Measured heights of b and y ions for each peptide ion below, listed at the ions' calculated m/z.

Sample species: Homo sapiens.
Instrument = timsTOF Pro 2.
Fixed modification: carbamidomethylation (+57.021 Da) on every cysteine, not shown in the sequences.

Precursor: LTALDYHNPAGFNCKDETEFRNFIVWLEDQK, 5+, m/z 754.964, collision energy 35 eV
215.139 | 89 b2 / 286.176 | 77 b3 / 390.198 | 25 y3 / 407.708 | 62 b7++ / 797.922 | 100 y12++ / 814.409 | 23 b7 / 818.404 | 82 y6 / 917.473 | 16 y7 / 977.489 | 78 y15++ / 1099.050 | 62 y17++ /
1179.065 | 35 y18++

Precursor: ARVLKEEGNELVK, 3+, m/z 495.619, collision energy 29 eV
228.146 | 34 b2 / 246.181 | 62 y2 / 327.214 | 72 b3 / 349.221 | 100 b6++ / 359.265 | 40 y3 / 394.711 | 60 y7++ / 413.743 | 94 b7++ / 440.298 | 94 b4 / 442.253 | 49 b8++ / 488.308 | 41 y4 /
499.275 | 57 b9++ / 523.280 | 27 y9++ / 563.796 | 88 b10++ / 568.393 | 47 b5 / 579.822 | 36 y10++ / 602.351 | 34 y5 / 620.338 | 34 b11++ / 629.356 | 57 y11++ / 659.372 | 70 y6 / 669.872 | 47 b12++ /
697.436 | 63 b6 / 788.415 | 34 y7 / 826.478 | 67 b7 / 883.500 | 50 b8 / 917.457 | 28 y8 / 997.543 | 29 b9 / 1045.552 | 23 y9 / 1126.585 | 39 b10 / 1239.669 | 36 b11

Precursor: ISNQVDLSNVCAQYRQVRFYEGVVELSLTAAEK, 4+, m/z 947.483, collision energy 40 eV
443.225 | 44 b4 / 542.293 | 31 b5 / 657.320 | 49 b6 / 719.393 | 38 y7 / 754.896 | 44 y14++ / 770.404 | 37 b7 / 956.015 | 100 y17++ / 961.520 | 43 y9 / 971.479 | 36 b9 / 988.486 | 27 b17++ /
1060.589 | 18 y10 / 1429.674 | 5 b13

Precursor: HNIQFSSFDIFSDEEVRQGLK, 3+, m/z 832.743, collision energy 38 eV
252.109 | 70 b2 / 320.664 | 85 b5++ / 365.193 | 64 b3 / 445.277 | 55 y4 / 479.769 | 90 y8++ / 481.230 | 82 b8++ / 493.252 | 100 b4 / 537.283 | 76 y9++ / 580.799 | 80 y10++ / 595.285 | 71 b10++ /
601.378 | 37 y5 / 640.320 | 44 b5 / 654.333 | 70 y11++ / 668.820 | 52 b11++ / 700.446 | 13 y6 / 710.875 | 90 y12++ / 712.336 | 70 b12++ / 727.352 | 47 b6 / 768.389 | 49 y13++ / 814.384 | 32 b7 /
829.489 | 23 y7 / 834.370 | 81 b14++ / 885.439 | 64 y15++ / 928.955 | 60 y16++ / 958.532 | 35 y8 / 961.453 | 62 b8 / 1002.489 | 45 y17++ / 1066.518 | 50 y18++ / 1073.559 | 33 y9 / 1076.480 | 15 b9 /
1090.506 | 44 b18++ / 1119.016 | 48 b19++ / 1123.060 | 74 y19++ / 1160.591 | 68 y10 / 1180.082 | 38 y20++ / 1189.564 | 56 b10 / 1307.659 | 25 y11 / 1420.743 | 6 y12 / 1423.664 | 35 b12 / 1538.691 | 44 b13

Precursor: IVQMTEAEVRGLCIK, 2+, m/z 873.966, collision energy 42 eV
260.197 | 74 y2 / 341.218 | 73 b3 / 420.228 | 48 y3 / 472.259 | 100 b4 / 590.333 | 81 y5 / 845.503 | 53 y7 / 974.545 | 84 y8 / 1045.582 | 27 y9 / 1157.598 | 62 b10 / 1275.673 | 56 y11 /
1327.704 | 56 b12 / 1406.713 | 34 y12 / 1600.819 | 38 b14

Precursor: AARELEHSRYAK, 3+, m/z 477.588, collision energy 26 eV
428.225 | 93 b4 / 502.270 | 80 y8++ / 525.776 | 100 b9++ / 566.791 | 95 y9++ / 607.307 | 100 b10++ / 624.346 | 66 y5 / 642.826 | 71 b11++ / 670.352 | 58 b6 / 761.405 | 91 y6 / 890.448 | 8 y7